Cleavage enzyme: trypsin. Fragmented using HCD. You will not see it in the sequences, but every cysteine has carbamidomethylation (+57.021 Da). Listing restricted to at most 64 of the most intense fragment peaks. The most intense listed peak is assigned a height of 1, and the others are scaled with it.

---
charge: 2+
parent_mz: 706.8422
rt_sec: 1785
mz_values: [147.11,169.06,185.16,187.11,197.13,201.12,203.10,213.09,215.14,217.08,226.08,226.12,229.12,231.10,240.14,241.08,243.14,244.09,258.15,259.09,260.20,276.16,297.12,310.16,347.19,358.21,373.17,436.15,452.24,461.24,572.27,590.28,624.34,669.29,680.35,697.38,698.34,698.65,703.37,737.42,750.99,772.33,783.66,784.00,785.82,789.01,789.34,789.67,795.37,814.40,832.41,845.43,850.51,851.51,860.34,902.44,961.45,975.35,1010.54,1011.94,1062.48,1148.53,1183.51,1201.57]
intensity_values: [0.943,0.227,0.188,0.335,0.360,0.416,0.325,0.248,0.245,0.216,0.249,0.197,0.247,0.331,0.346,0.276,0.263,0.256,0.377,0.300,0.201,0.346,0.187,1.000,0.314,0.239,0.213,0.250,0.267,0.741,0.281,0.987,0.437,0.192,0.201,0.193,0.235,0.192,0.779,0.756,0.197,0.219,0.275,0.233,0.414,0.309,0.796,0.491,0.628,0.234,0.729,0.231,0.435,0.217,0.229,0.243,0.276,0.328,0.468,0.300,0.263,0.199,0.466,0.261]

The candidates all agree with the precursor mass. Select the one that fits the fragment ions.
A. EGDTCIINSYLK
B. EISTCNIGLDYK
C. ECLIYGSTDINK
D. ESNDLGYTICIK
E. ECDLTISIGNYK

A
Per candidate, the matched b and y ions number 7 for A, 2 for B, 1 for C, 3 for D and 1 for E.

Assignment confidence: 0.99
Peak identities:
147.11 y1
169.06 b2-H2O
260.20 y2
624.34 y5
698.34 p-NH3++
737.42 y6
789.34 b7
850.51 y7
1010.54 y8